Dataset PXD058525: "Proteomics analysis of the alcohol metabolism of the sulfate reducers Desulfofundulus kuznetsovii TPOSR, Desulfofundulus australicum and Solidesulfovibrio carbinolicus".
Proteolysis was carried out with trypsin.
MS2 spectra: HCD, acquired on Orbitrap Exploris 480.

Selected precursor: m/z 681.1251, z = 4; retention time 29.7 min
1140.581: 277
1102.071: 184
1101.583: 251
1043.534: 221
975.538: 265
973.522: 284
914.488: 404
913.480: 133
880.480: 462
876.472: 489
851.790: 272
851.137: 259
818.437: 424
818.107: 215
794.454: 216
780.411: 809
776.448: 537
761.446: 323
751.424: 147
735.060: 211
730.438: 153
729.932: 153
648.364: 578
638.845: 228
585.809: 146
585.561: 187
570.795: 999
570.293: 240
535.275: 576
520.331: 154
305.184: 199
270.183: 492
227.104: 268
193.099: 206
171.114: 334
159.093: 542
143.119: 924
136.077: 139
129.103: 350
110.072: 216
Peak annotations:
110.07 → immonium H
129.10 → y1-H2O
143.12 → a2
159.09 → immonium W
171.11 → b2
270.18 → b3
305.18 → y3
520.33 → b5
535.28 → y5
648.36 → y6
729.93 → y14++
730.44 → y14++ M+1
761.45 → y7
776.45 → b8
780.41 → y22+++
794.45 → y15++
818.11 → y23+++
818.44 → y23+++ M+1
851.14 → y24+++
876.47 → y8
880.48 → y17++
973.52 → y18++
975.54 → y9
1101.58 → y21++
Peptide: GIVIHGAQWGDEGKGKIVDLLTESAK (high, 99%)
Mass error: +7.9 ppm
Explained intensity: 68%
Bond coverage: 14 of 25
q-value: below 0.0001
Source protein: Adenylosuccinate synthetase (purA, A0A4P6HPE7)
Protein positions: 15-40
Observed mass: 2720.471 Da